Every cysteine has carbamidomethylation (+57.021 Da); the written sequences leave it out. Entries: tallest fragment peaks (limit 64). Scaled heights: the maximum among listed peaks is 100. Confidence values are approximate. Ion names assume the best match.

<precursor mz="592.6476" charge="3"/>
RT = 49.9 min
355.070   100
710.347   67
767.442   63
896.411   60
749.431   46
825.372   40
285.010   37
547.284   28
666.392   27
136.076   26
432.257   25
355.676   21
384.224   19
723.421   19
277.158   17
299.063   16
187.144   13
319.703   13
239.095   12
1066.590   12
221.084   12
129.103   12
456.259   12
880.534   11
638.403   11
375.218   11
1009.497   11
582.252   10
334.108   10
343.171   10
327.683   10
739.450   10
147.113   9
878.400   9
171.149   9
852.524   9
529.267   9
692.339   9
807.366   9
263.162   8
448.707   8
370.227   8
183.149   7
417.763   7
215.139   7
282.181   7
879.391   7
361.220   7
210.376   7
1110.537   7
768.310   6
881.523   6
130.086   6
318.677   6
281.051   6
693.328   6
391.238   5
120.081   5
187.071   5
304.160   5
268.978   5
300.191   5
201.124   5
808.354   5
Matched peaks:
y1 147.113
y3 432.257
y4 547.284
y5 710.347
y5^2 355.676
y6 825.372
y7 896.411
y7^2 448.707
y8 1009.497
y9 1110.537
b2 187.071
b3 343.171
b4 456.259
b5^2 277.158
b6 666.392
b7 767.442
b7^2 384.224
b8 880.534
b10 1066.590
y1-H2O 129.103
y1-NH3 130.086
y4-H2O 529.267
y5-H2O 692.339
y5-NH3 693.328
y6-H2O 807.366
y6-NH3 808.354
y7-H2O 878.400
y7-NH3 879.391
b7-H2O 749.431
b7-H2O^2 375.218
a6 638.403
a7 739.450
int LT-CO 187.144
int LT 215.139
immonium Y 136.076
Best match: GERIPLTIADYDREK, very high, 99%
Modified residues: none; Elemental formula: C77H126N22O26; Calculated mass: 1774.9214 Da; Backbone bonds with an ion: 12 of 14; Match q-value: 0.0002; Source protein: Ferredoxin--NADP(+) reductase subunit alpha (CD630_15360, Q18C55); Taxon: Clostridioides difficile

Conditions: Sample: Clostridioides difficile 630. Experimental condition: strain: 630; material: spores; extract: total spore proteins, urea 8 M. enzyme=trypsin. MS/MS on Q Exactive HF, fragmentation by HCD.